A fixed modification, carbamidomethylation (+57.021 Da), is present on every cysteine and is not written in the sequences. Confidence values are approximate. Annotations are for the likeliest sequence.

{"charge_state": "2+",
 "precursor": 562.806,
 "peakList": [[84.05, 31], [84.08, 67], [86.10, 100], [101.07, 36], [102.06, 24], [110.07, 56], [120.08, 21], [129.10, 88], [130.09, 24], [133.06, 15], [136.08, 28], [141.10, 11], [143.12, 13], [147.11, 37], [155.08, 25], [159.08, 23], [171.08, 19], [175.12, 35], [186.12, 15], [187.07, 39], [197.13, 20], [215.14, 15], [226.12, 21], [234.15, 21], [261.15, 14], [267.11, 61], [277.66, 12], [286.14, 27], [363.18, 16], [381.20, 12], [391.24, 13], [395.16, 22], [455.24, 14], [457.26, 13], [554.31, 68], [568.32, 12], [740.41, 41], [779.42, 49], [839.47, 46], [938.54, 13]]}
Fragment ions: 147.11: y1 +K | 740.41: y7 | 839.47: y8 +V | 938.54: y9 +V | 187.07: b2 +DA | 286.14: b3 +V | 129.10: y1-H2O | 130.09: y1-NH3 | 159.08: a2 | 84.08: imm K-NH3
Interpretation: DAVVGRPPADK [90%]
Mods: none
Monoisotopic mass: 1123.5986 Da
Share of listed intensity explained: 33%
Backbone bonds with an ion: 4 of 10
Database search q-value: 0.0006
Measured neutral mass: 1123.597 Da
Residues whose order the peaks leave open: D1-A2, G5-D10

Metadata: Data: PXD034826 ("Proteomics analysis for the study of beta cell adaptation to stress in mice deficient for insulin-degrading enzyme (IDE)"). Sample from Mus musculus. Experimental condition: strain: NOD; material: pancreatic islets. Digestion was done with trypsin. Which instrument? timsTOF. Fragment m/z values are singly charged equivalents where a charge could be assigned, and as recorded otherwise.